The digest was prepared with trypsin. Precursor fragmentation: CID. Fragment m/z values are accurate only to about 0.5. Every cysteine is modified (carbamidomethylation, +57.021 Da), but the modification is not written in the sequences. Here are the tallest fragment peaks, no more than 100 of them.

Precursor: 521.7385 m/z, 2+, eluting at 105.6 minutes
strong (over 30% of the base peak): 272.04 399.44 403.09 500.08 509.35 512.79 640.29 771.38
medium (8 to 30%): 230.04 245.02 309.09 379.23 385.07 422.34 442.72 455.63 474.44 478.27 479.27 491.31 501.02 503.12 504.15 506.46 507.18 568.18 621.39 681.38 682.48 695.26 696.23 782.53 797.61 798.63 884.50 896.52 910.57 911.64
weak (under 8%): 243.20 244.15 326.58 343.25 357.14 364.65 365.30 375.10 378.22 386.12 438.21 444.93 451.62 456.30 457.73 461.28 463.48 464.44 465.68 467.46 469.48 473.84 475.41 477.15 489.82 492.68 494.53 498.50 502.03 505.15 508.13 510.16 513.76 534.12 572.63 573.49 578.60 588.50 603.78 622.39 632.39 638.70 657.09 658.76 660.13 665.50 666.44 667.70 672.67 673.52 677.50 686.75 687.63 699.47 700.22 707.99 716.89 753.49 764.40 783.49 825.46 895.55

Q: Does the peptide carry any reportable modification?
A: Yes. Present: carbamylation on the N-terminus.

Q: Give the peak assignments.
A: 365.30 [y3 +FAK]; 422.34 [y4 +G]; 509.35 [y5 +S]; 640.29 [y6 +M]; 771.38 [y7 +M]; 884.50 [y8 +L]; 442.72 [y8 2+]; 272.04 [b2 +(carb)-DL]; 403.09 [b3 +M]; 534.12 [b4 +M]; 621.39 [b5 +S]; 825.46 [b7 +GF]; 896.52 [b8 +A]; 491.31 [y5-H2O]; 385.07 [b3-H2O]; 244.15 [a2]; 512.79 [precursor-H2O 2+]; 386.12 [b3-H2O isotope]; 510.16 [y5 isotope]

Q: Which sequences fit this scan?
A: (carb)-DLMMSGFAK (85%)

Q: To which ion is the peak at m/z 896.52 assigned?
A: The ion b8 accounts for m/z 896.52: the first 8 residues (DLMMSGFA), charge 1+.

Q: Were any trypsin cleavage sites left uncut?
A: None.

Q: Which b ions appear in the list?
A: b2, b3, b4, b5, b7 and b8.